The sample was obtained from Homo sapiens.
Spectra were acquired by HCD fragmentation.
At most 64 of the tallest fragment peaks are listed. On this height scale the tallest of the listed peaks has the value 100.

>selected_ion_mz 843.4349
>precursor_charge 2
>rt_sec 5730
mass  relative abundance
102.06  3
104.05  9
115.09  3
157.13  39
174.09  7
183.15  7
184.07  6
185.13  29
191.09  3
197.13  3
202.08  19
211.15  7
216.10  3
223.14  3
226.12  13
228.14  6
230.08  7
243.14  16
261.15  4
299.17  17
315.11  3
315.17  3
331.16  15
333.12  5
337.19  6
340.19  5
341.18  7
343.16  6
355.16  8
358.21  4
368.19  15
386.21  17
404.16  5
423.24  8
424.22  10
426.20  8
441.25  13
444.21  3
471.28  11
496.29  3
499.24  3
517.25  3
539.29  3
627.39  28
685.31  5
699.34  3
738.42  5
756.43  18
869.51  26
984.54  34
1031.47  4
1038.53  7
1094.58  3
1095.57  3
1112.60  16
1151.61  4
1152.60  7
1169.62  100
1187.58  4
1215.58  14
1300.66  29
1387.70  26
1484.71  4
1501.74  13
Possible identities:
1) ALNSMGQDLERPLEL [confident]
Mods: none; Elemental formula: C71H120N20O25S; Intensity explained: 80%; Cleavages seen: 11 of 14; Protein match: Desmoglein-1 (DSG1, Q02413); Position in protein: 129-143; Organism: Homo sapiens; Neutral mass: 1684.855 Da; Order not shown by the fragments: A1-L2, P12-L13, E14-L15
Assignments: 1169.62 is y10; 157.13 is a2; 984.54 is y8; 1300.66 is y11; 185.13 is b2; 627.39 is y5; 1387.70 is y12; 869.51 is y7; 202.08 is int(NS); 756.43 is y6; 386.21 is b4; 299.17 is b3; 1112.60 is y9; 243.14 is y2-H2O; 368.19 is b4-H2O; 1215.58 is b11; 1501.74 is y13; 471.28 is y4; 104.05 is Imm-M; 1152.60 is y10-NH3; 174.09 is int(NS-CO); 211.15 is int(PL); 183.15 is int(PL-CO); 228.14 is int(LN); 184.07 is int(NS-H2O); 340.19 is int(PLE); 333.12 is int(NSM); 404.16 is int(SMGQ); 738.42 is y6-H2O; 1151.61 is y10-H2O; 1484.71 is y13-NH3; 261.15 is y2; 358.21 is a4; 1095.57 is y9-NH3; 315.11 is int(NSM-H2O); 315.17 is int(LNS); 517.25 is b5; 499.24 is b5-H2O; 102.06 is Imm-E; 496.29 is int(LERP); 1094.58 is y9-H2O